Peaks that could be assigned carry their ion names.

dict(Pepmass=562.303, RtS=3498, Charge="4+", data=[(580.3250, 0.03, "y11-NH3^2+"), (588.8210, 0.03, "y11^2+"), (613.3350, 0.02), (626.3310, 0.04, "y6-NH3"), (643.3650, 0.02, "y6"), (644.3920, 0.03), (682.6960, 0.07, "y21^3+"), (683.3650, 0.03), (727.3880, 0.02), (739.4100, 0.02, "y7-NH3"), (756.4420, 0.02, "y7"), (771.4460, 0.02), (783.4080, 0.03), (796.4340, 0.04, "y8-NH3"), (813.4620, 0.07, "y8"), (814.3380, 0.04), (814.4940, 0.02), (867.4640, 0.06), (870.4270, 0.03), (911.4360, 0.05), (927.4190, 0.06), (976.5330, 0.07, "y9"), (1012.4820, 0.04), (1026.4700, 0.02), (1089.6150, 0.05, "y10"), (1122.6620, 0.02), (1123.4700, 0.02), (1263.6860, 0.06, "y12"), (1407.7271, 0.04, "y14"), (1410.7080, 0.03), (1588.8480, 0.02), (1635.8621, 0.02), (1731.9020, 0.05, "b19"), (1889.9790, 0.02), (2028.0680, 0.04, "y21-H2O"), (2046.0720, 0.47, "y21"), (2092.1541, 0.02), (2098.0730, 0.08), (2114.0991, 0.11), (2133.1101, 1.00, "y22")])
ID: LSSARPGGLGSSSLYGLGASRPR (high)
Modified residues: none
Formula: C95H160N32O31
Theoretical neutral mass: 2245.1927 Da
Intensity explained: 72%
Backbone bonds with an ion: 11 of 22
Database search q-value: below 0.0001
From protein: Keratin, type II cytoskeletal 7 (KRT7, P08729)
Location: 26-48
Species: Homo sapiens
Precursor neutral mass: 2245.183 Da

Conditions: Sample source (organism): Homo sapiens. The sample: material: esophageal biopsy. For digestion, trypsin was used. Spectra were acquired on timsTOF Pro 2.